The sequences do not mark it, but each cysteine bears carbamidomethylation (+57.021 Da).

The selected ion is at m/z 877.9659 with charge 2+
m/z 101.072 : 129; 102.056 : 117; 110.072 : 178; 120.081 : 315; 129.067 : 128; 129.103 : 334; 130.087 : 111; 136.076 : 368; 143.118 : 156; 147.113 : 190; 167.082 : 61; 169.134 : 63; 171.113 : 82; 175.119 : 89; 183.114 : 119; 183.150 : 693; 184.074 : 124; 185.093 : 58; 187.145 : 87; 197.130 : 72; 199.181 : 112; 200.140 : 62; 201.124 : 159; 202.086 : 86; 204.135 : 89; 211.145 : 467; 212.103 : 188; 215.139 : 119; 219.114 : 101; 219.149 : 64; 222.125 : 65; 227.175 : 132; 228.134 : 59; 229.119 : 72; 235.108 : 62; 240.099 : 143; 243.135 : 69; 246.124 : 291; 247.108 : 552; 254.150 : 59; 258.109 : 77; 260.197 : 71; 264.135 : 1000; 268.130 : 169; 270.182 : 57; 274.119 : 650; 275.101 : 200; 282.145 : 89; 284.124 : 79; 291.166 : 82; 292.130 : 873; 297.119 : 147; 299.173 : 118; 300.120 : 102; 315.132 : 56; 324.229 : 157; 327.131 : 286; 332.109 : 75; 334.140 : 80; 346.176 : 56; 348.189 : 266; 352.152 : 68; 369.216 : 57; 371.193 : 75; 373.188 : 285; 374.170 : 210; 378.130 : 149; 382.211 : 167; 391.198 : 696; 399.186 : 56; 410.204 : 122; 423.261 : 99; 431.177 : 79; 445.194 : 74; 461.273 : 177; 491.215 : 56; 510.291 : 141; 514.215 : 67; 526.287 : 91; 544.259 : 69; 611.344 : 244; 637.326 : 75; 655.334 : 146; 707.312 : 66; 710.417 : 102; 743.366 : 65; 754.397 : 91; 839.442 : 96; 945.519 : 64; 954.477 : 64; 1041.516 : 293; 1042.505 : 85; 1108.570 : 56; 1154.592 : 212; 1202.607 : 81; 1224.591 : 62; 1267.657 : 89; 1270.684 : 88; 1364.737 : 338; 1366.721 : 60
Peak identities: 264.135: a2; 292.130: b2; 391.198: b3; 274.119: b2-H2O; 136.076: imm(Y); 1364.737: y12; 129.103: y1-H2O; 1041.516: y9; 373.188: b3-H2O; 611.344: y5; 1154.592: y10; 374.170: b3-NH3; 275.101: b2-NH3; 147.113: y1; 324.229: internal-PII; 655.334: internal-PIISDE; 510.291: y4; 101.072: a1; 102.056: imm(E); 130.087: y1-NH3; 710.417: y6; 423.261: y3; 839.442: y7; 526.287: internal-PIISD; 1267.657: y11; 334.140: internal-TSY-H2O; 431.177: internal-SDEV; 332.109: internal-SDE; 445.194: internal-ISDE; 260.197: y2; 352.152: internal-TSY; 954.477: y8
Assignment: QYVPIISDEVTSYLK
Match probability: 0.99
Calculated mass: 1753.9138 Da; Precursor mass error: +2.0 ppm; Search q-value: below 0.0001; Protein match: Cytochrome P450 51 (NCU02624, Q7SDI6); Protein positions: 161-175; Species: Neurospora crassa; Order not shown by the fragments: Q1-Y2

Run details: Organism: Neurospora crassa. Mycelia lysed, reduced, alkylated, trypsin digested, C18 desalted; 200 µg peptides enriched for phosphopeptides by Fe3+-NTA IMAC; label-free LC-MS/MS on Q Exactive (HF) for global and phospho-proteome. Sample conditions: strain: FGSC 2489; genotype: wild type; medium: Vogel's salts, pre-grown on 2% sucrose; treatment: cellobiose; dose: 0.5%; time: 2 minute. The digest was prepared with trypsin.